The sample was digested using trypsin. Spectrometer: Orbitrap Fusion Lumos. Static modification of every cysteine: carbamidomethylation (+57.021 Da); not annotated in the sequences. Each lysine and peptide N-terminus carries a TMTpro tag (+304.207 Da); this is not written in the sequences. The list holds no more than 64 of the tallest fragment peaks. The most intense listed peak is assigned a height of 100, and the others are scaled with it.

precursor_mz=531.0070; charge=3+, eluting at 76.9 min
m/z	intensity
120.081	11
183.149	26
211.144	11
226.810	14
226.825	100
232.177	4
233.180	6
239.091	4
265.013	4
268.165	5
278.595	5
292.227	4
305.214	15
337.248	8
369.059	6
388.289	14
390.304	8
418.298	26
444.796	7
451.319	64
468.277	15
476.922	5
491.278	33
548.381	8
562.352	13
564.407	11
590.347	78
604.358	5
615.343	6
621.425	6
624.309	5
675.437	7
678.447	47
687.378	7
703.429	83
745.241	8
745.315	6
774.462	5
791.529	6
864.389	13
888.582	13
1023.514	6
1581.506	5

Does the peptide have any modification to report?
Yes, deamidation on Q2.

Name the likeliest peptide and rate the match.
  GQ[+0.9840]VLPIGGLK | 0.98

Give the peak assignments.
int LP-CO = 183.149 | int LP = 211.144 | int PIG = 268.165 | whole tag = 305.214 | y_6²⁺ = 444.796 | y_1 = 451.319 | b_2 = 491.278 | a_3 = 562.352 | y_2 = 564.407 | b_3 = 590.347 | y_3 = 621.425 | a_4 = 675.437 | y_4 = 678.447 | b_4 = 703.429 | y_5 = 791.529 | y_6 = 888.582

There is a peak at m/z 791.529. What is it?
Peak at m/z 791.529, assigned y_5: the last 5 residues (IGGLK), charge 1+.

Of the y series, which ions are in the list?
y1, y2, y3, y4, y5 and y6.